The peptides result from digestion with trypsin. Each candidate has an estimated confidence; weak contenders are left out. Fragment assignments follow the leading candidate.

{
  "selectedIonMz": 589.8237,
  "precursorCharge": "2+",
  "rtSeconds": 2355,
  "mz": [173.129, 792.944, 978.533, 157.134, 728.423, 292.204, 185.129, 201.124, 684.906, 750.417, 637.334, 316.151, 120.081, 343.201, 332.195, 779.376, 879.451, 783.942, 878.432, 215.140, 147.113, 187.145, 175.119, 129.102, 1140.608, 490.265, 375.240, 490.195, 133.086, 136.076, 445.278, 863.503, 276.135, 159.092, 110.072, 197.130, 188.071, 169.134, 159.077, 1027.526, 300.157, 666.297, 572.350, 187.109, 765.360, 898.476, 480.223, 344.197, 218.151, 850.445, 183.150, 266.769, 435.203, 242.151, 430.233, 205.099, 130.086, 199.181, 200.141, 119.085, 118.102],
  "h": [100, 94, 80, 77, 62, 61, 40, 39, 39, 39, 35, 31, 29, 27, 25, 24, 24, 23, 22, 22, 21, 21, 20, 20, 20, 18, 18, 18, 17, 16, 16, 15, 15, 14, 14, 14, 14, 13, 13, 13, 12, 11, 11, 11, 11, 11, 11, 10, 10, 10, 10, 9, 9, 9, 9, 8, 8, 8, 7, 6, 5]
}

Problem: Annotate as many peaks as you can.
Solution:
175.12,y1+
375.24,y3+
490.27,y4+
637.33,y5+
750.42,y6+
863.50,y7+
978.53,y8+
201.12,b2+
316.15,b3+
173.13,a2+
120.08,imm. F

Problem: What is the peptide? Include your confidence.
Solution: TVDLLFDSIR
ID confidence: 0.99

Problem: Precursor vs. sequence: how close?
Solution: Expected m/z 589.8244; deviation -1.2 ppm.

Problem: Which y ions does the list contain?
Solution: y1, y3, y4, y5, y6, y7 and y8.

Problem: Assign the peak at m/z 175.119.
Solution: The ion y1+ gives the peak at m/z 175.119; it corresponds to the last residue (R), charge 1+.

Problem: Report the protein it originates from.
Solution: Protein claret segregational (ncd, P20480), residues 457 to 466.